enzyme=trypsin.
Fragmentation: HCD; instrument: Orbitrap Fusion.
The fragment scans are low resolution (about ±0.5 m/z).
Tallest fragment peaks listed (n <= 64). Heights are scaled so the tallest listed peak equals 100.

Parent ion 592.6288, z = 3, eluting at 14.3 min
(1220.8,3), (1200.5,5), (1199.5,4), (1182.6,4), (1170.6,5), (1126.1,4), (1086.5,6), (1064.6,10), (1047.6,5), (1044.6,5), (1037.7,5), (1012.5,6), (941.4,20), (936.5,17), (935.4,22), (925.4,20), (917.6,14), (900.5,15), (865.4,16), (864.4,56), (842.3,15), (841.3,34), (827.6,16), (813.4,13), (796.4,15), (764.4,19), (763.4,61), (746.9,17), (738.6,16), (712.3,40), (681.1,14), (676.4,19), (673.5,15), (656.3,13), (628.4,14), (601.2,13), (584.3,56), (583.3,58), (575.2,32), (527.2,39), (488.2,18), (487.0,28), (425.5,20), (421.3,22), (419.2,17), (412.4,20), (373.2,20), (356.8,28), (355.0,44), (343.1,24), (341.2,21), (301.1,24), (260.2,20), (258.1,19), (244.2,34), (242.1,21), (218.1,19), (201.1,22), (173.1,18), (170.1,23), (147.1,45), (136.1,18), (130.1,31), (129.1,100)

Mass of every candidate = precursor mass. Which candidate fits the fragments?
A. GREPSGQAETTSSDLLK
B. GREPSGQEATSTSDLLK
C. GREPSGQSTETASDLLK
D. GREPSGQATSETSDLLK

The answer is B. Counting the matched b and y ions gives 15 for A, 19 for B, 14 for C and 14 for D.

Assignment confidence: 99%
What each peak is: 129.1 (y1-18), 763.4 (y7), 864.4 (y8), 147.1 (y1), 712.3 (b7), 527.2 (b5), 841.3 (b8), 575.2 (y5), 356.8 (b7^2+), 343.1 (b3), 935.4 (y9), 421.3 (b8^2+), 242.1 (y2-18), 260.2 (y2), 373.2 (y3), 764.4 (y7 13C), 676.4 (y6), 865.4 (y8 13C), 842.3 (b8 13C), 601.2 (b12^2+), 1064.6 (y10), 1047.6 (y10-17)